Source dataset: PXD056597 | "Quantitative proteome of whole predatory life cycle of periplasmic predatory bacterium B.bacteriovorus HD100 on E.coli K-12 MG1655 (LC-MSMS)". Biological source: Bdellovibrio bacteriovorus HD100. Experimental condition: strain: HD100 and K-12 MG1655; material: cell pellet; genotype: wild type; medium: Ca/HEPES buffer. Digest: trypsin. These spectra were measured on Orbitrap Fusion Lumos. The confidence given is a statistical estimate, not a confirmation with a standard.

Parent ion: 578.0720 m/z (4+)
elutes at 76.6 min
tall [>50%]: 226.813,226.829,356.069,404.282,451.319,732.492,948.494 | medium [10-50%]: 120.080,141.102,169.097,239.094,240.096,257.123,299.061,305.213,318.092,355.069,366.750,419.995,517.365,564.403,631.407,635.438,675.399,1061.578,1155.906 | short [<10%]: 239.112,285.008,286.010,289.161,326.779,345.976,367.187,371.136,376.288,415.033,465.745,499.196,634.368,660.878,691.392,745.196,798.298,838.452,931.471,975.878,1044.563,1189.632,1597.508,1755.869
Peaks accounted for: 451.319 is y1; 732.492 is y4; 404.282 is b1; 948.494 is b6; 517.365 is b2; 564.403 is y2; 631.407 is b3; 635.438 is y3; 366.750 is y4++; 169.097 is int(PA); 141.102 is int(PA-CO); 1061.578 is b7; 318.092 is int(SDD); 257.123 is int(QQ); 305.213 is intact tag; 931.471 is b6-NH3; 1189.632 is b8; 376.288 is a1
Putative peptide: [+304.2071]-VLNSDDIQQMEPALK[+304.2071], firm, 99%
PTMs: a TMTpro tag on the N-terminus and a TMTpro tag on K15 | Elemental formula: C88[13C]14H171N21[15N]4O32S | Mass error: -0.2 ppm | Bond coverage: 10 of 14 | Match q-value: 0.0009 | Protein match: D-amino acid dehydrogenase (dadA, Q6MQY0) | Position in protein: 169-183 | Organism: Bdellovibrio bacteriovorus | Order not fixed by the main ion series: S4-D6, Q9-E11